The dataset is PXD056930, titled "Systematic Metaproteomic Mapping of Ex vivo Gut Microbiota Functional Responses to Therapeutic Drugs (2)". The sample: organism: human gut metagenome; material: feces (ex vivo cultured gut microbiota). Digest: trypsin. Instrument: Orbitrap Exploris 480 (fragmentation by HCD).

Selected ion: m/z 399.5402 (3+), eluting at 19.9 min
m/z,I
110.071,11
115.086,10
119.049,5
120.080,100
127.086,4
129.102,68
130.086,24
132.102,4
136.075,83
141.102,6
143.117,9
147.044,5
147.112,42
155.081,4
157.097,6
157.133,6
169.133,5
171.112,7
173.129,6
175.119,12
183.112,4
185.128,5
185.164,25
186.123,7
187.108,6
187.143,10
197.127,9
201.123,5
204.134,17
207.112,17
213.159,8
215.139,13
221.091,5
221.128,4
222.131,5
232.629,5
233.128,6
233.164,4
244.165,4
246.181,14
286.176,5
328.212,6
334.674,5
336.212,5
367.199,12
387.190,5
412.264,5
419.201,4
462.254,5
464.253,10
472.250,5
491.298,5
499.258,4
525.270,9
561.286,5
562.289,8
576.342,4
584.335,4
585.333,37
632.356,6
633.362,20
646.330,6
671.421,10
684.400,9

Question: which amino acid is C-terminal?
Residue: lysine (K).

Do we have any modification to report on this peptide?
No, none to report.

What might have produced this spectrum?
FDRLNSPYGK - confident, 99%

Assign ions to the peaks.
[(120.080, "imm. F"), (129.102, "y1-H2O"), (130.086, "y1-NH3"), (136.075, "imm. Y"), (147.112, "y1"), (186.123, "y2-H2O"), (187.108, "y2-NH3"), (204.134, "y2"), (221.091, "YG internal"), (232.629, "y4(2+)"), (367.199, "y3"), (419.201, "b3"), (464.253, "y4"), (499.258, "DRLN internal"), (525.270, "y9(2+)"), (646.330, "b5")]

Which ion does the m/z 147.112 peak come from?
m/z 147.112 corresponds to y1, i.e. the last residue (K), charge 1+.

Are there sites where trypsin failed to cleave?
The peptide has 1, after R3.

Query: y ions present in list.
y1, y2, y3, y4 and y9.